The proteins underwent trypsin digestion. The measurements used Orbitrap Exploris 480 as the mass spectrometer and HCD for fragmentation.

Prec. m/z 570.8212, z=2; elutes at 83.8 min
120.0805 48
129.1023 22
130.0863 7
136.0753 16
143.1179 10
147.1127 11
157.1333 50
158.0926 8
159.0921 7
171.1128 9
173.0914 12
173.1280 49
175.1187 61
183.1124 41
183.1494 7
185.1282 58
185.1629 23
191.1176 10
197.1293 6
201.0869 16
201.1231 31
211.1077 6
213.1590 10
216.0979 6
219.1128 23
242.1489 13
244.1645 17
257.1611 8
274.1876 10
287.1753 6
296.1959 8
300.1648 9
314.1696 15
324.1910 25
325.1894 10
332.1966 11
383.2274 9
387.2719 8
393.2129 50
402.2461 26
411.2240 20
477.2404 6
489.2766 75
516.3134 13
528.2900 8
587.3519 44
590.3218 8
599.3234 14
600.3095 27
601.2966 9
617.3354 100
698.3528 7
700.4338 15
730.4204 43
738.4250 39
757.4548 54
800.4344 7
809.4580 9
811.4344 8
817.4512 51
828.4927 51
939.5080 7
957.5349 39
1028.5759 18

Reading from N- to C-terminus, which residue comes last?
It is arginine (R).

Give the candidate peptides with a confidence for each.
1) [-17.0265]-QVLSLQSGAVR - 0.99

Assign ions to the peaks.
143.1179,internal-AV-CO
158.0926,y(1)-NH3
171.1128,internal-AV
173.1280,internal-LS-CO
175.1187,y(1)
183.1124,a(2)
185.1629,internal-VL-CO
201.1231,internal-LS
211.1077,b(2)
213.1590,internal-VL
216.0979,internal-QS
242.1489,internal-LQ
257.1611,y(2)-NH3
274.1876,y(2)
296.1959,a(3)
300.1648,y(6)-H2O^2+
324.1910,b(3)
383.2274,a(4)
393.2129,b(4)-H2O
402.2461,y(4)
411.2240,b(4)
489.2766,y(5)
599.3234,y(6)-H2O
600.3095,y(6)-NH3
617.3354,y(6)
730.4204,y(7)
817.4512,y(8)

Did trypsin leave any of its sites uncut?
No.

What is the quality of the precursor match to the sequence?
The calculated m/z is 570.8222, so the error is -1.8 ppm.